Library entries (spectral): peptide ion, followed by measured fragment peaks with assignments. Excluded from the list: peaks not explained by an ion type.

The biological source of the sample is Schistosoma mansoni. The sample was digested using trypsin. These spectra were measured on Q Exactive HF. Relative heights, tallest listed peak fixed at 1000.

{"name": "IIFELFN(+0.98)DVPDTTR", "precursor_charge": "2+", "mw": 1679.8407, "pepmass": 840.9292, "peaks": [[120.080,731,"F immonium"],[175.118,97,"y1"],[199.180,694,"a2"],[227.175,449,"b2"],[233.165,76,"internal IF-CO"],[249.123,157,"internal FE-CO"],[261.159,98,"internal IF"],[277.117,535,"internal FE"],[377.214,385,"y3"],[390.202,401,"internal IFE"],[503.284,152,"b4"],[589.294,952,"y5"],[688.358,771,"y6"],[803.388,253,"y7"],[918.431,262,"y8"],[1065.495,1000,"y9"],[1178.572,130,"y10"],[1454.695,187,"y12"]]}
Reliability: secure